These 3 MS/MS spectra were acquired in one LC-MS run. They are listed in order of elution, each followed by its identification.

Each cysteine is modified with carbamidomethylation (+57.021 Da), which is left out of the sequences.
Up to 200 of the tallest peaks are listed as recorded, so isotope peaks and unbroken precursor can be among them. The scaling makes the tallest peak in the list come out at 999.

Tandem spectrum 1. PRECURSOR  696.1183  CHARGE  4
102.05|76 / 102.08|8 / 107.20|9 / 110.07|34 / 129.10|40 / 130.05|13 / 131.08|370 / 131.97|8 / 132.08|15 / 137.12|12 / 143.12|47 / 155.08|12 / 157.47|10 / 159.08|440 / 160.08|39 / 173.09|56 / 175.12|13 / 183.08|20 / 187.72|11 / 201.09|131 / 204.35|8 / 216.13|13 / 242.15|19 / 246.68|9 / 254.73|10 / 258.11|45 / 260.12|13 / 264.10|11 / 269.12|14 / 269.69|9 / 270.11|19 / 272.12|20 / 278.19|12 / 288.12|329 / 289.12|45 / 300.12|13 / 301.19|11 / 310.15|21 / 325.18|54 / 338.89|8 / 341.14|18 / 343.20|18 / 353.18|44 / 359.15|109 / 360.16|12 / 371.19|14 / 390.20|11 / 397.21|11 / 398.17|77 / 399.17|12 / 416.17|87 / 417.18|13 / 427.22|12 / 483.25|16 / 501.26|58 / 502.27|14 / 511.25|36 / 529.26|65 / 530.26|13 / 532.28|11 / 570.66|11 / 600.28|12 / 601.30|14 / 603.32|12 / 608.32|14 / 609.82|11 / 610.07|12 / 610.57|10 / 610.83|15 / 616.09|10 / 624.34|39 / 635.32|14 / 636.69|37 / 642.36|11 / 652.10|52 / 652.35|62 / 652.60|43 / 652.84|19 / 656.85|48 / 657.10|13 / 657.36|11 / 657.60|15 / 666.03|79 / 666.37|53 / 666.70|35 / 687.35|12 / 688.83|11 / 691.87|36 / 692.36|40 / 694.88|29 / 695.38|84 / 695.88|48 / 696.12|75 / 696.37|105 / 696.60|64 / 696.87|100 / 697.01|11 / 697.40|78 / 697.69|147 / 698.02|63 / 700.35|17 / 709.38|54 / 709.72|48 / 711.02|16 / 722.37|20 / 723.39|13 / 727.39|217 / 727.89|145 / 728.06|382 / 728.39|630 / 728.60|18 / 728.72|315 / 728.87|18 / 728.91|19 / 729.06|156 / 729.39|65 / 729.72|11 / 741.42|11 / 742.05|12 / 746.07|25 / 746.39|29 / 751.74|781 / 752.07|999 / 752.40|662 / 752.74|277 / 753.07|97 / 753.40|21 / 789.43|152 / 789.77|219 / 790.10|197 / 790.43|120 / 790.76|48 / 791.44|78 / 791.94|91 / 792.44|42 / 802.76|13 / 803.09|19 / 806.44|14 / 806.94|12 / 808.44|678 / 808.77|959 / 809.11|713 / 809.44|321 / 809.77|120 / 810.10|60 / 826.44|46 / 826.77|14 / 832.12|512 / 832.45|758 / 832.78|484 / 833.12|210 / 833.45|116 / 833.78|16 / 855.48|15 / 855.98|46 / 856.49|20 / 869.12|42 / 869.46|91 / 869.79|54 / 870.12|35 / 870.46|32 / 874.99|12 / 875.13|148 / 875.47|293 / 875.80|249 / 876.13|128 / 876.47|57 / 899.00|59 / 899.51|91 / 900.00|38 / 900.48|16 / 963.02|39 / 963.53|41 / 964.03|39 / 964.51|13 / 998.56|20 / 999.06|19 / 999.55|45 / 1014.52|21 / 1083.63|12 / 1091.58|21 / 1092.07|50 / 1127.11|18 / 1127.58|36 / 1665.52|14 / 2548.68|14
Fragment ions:
175.12  y1 +R
390.20  y4 +AGS
532.28  y6 +AA
603.32  y7 +A
1014.52  y12
727.39  y16 2+
855.48  y18 2+ +KK
570.66  y18 3+
899.00  y19 2+ +S
963.02  y20 2+ +Q
642.36  y20 3+
998.56  y21 2+ +A
666.03  y21 3+
1091.58  y23 2+ +GE
728.06  y23 3+
1127.11  y24 2+ +A
751.74  y24 3+
789.43  y25 3+ +I
808.44  y26 3+ +G
832.12  y27 3+ +A
624.34  y27 4+
875.13  y28 3+ +E
159.08  b2 +SA
288.12  b3 +E
359.15  b4 +A
416.17  b5 +G
529.26  b6 +I
270.11  b3-H2O
341.14  b4-H2O
398.17  b5-H2O
511.25  b6-H2O
875.47  b18-H2O 2+
131.08  a2
260.12  a3
501.26  a6
691.87  p-NH3 4+
696.12  p 4+
155.08  internal AT-H2O
173.09  internal AT
183.08  internal AE-H2O
201.09  internal AE
216.13  internal SK
242.15  internal AGI
258.11  internal EAG
272.12  internal AEA
371.19  internal EAGI
483.25  internal PATAAA
102.05  imm(E)
132.08  a2 13C
160.08  b2 13C
289.12  b3 13C
360.16  b4 13C
399.17  b5-H2O 13C
417.18  b5 13C
530.26  b6 13C
666.37  y21 3+ 13C
666.70  y21 3+ 13C2
696.37  p 4+ 13C
727.89  y16 2+ 13C
728.39  y23 3+ 13C
728.72  y23 3+ 13C2
729.06  y23 3+ 13C3
752.07  y24 3+ 13C
752.40  y24 3+ 13C2
752.74  y24 3+ 13C3
789.77  y25 3+ 13C
790.10  y25 3+ 13C2
790.43  y25 3+ 13C3
808.77  y26 3+ 13C
809.11  y26 3+ 13C2
809.44  y26 3+ 13C3
832.45  y27 3+ 13C
832.78  y27 3+ 13C2
833.12  y27 3+ 13C3
899.51  y19 2+ 13C
963.53  y20 2+ 13C
964.03  y20 2+ 13C2
999.06  y21 2+ 13C
1092.07  y23 2+ 13C
Peptide: SAEAGIAGEAQSKKPVSRPATAAAAAAGSR (confidence 90%)
Matched intensity: 78%
Cleavages seen: 16 of 29

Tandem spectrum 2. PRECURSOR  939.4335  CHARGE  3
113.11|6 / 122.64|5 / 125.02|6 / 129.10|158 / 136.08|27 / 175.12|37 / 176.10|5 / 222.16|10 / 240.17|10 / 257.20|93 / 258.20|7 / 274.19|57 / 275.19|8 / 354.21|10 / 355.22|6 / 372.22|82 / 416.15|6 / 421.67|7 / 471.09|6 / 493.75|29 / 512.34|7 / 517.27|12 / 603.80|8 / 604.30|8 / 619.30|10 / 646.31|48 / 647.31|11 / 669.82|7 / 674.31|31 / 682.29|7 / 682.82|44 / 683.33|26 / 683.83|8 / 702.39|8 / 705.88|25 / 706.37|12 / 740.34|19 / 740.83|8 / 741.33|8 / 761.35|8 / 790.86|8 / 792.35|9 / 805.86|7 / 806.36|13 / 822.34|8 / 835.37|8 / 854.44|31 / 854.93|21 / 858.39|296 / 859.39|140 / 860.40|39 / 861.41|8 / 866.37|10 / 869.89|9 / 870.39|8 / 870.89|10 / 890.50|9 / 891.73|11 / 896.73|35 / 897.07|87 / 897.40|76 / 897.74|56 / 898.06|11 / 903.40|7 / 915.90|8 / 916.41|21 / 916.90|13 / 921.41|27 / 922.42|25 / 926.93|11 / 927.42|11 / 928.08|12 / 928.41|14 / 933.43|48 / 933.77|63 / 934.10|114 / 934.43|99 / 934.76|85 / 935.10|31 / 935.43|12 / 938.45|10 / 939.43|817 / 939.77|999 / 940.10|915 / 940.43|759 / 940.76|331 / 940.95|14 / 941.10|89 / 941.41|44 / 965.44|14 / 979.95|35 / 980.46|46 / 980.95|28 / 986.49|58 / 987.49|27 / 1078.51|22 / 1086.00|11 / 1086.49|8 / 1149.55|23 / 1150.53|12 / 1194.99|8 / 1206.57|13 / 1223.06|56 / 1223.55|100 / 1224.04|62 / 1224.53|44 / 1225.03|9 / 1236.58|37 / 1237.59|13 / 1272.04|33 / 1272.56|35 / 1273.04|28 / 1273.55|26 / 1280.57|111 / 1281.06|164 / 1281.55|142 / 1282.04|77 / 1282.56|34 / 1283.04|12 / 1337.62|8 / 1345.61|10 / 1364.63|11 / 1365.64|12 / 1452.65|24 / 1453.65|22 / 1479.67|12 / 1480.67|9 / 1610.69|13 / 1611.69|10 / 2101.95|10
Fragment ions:
175.12  y1 +R
274.19  y2 +V
517.27  y4 +NE
646.31  y5 +E
761.35  y6 +D
858.39  y7 +P
986.49  y8 +K
493.75  y8 2+
1149.55  y9 +Y
1236.58  y10 +S
1364.63  y11 +Q
682.82  y11 2+
1479.67  y12 +D
740.34  y12 2+
1610.69  y13 +M
805.86  y13 2+
869.89  y14 2+ +Q
1223.06  y20 2+
1280.57  y21 2+ +N[+0.9840]
896.73  y22 3+ +K
257.20  b2 +KK
129.10  b2 2+
372.22  b3 +N[+0.9840]
866.37  b7
965.44  b8 +V
1078.51  b9 +L
1206.57  b10 +Q
603.80  b10 2+
1337.62  b11 +M
1452.65  b12 +D
790.86  b13 2+ +Q
915.90  b15 2+ +SY
979.95  b16 2+ +K
1086.00  b18 2+ +PD
1150.53  b19 2+ +E
1272.04  b21 2+ +NE
674.31  y11-NH3 2+
240.17  b2-NH3
354.21  b3-H2O
933.43  p-H2O 3+
939.43  p 3+
136.08  imm(Y)
258.20  b2 13C
275.19  y2 13C
604.30  b10 2+ 13C
647.31  y5 13C
683.33  y11 2+ 13C
683.83  y11 2+ 13C2
806.36  y13 2+ 13C
859.39  y7 13C
860.40  y7 13C2
870.39  y14 2+ 13C
870.89  y14 2+ 13C2
897.07  y22 3+ 13C
897.40  y22 3+ 13C2
897.74  y22 3+ 13C3
933.77  p-H2O 3+ 13C
934.10  p-H2O 3+ 13C2
934.43  p-H2O 3+ 13C3
939.77  p 3+ 13C
940.10  p 3+ 13C2
940.43  p 3+ 13C3
980.46  b16 2+ 13C
980.95  b16 2+ 13C2
987.49  y8 13C
1237.59  y10 13C
1281.06  y21 2+ 13C
1281.55  y21 2+ 13C2
1365.64  y11 13C
1453.65  b12 13C
1480.67  y12 13C
1611.69  y13 13C
Peptide: KKN[+0.9840]GNYCVLQMDQSYKPDENEVR (confidence 85%); else KKNGN[+0.9840]YCVLQMDQSYKPDENEVR (confidence 15%)
Matched intensity: 81%
Cleavages seen: 18 of 22

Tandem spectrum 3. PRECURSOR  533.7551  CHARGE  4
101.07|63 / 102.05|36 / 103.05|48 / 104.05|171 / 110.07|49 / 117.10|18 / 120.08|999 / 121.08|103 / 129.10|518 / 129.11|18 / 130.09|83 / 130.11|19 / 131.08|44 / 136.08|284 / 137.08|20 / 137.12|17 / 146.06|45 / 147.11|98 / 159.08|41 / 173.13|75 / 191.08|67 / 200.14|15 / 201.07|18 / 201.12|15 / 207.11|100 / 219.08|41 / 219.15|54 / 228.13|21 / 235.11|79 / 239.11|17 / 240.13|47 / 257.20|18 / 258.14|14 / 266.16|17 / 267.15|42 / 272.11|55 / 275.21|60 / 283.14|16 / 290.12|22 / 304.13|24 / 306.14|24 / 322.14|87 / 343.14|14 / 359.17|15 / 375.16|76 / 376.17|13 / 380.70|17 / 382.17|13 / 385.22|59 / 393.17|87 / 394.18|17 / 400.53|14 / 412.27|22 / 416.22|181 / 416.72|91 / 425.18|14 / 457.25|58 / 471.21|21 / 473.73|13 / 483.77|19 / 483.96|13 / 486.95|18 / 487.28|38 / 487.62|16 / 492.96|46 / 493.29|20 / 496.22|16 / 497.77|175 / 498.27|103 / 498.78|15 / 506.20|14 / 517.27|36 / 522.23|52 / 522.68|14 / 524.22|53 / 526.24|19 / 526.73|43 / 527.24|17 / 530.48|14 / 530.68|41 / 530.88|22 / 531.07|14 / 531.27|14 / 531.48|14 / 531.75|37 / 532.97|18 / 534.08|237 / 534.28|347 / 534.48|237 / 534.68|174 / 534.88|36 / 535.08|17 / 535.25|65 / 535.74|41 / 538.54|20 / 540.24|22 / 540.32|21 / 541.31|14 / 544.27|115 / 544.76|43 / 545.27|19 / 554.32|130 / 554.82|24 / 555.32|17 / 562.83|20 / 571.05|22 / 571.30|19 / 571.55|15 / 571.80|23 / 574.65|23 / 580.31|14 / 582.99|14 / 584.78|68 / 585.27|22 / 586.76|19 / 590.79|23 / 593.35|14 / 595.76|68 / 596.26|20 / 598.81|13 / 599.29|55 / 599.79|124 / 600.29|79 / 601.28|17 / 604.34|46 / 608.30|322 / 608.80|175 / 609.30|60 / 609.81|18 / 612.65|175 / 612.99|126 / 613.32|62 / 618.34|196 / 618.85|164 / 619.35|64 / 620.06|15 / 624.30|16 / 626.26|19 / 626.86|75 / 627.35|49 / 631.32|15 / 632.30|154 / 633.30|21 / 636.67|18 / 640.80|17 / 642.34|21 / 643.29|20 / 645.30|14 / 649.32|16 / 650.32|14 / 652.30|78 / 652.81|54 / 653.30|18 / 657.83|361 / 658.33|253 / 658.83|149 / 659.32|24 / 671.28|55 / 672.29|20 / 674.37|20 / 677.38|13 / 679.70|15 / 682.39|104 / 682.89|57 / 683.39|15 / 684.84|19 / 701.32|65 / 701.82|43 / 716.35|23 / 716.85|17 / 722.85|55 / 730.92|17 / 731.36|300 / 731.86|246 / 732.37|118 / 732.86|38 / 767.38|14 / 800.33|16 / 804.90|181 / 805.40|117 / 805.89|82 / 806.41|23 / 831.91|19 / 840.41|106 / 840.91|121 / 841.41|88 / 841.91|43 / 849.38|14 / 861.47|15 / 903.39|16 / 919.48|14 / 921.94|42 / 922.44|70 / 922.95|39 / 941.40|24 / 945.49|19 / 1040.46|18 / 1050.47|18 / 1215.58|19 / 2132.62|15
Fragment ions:
147.11  y1 +K
275.21  y2 +K
412.27  y3 +H
544.27  y8 2+
1215.58  y9 +Q
608.30  y9 2+
657.83  y10 2+ +V
731.36  y11 2+ +F
804.90  y12 2+ +F
840.41  y13 2+ +A
921.94  y14 2+ +Y
219.08  b2 +MS
290.12  b3 +A
524.22  b5 +YA
671.28  b6 +F
129.10  y1-H2O
130.09  y1-NH3
257.20  y2-H2O
599.29  y9-H2O 2+
599.79  y9-NH3 2+
649.32  y10-NH3 2+
722.85  y11-NH3 2+
831.91  y13-NH3 2+
201.07  b2-H2O
272.11  b3-H2O
506.20  b5-H2O
800.33  b7-H2O
191.08  a2
496.22  a5
643.29  a6
131.08  internal SA-CO
159.08  internal SA
200.14  internal VQ-CO
207.11  internal AY-CO
228.13  internal VQ
235.11  internal AY
266.16  internal HK
304.13  internal SAY-H2O
306.14  internal AYA
322.14  internal SAY
382.17  internal YAF
393.17  internal SAYA
101.07  imm(Q)
102.05  imm(E)
104.05  imm(M)
110.07  imm(H)
120.08  imm(F)
136.08  imm(Y)
121.08  imm(F) 13C
130.11  y1-H2O 13C
137.08  imm(Y) 13C
394.18  internal SAYA 13C
544.76  y8 2+ 13C
545.27  y8 2+ 13C2
600.29  y9-NH3 2+ 13C
608.80  y9 2+ 13C
609.30  y9 2+ 13C2
658.33  y10 2+ 13C
658.83  y10 2+ 13C2
731.86  y11 2+ 13C
732.37  y11 2+ 13C2
732.86  y11 2+ 13C3
805.40  y12 2+ 13C
840.91  y13 2+ 13C
841.41  y13 2+ 13C2
841.91  y13 2+ 13C3
922.44  y14 2+ 13C
922.95  y14 2+ 13C2
Peptide: MSAYAFFVQTCREEHKK (confidence 99%)
Matched intensity: 54%
Cleavages seen: 11 of 16

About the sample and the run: Sampled organism(s): Homo sapiens. Recorded for this sample: extract: whole proteome; method: triplex SILAC (light/medium/heavy), basic reversed-phase fractionation, Q Exactive; silac mix: light lenalidomide 1 uM, medium lenalidomide 10 uM, heavy DMSO; fraction: 21. Protease for the digest: trypsin. Fragmentation | HCD.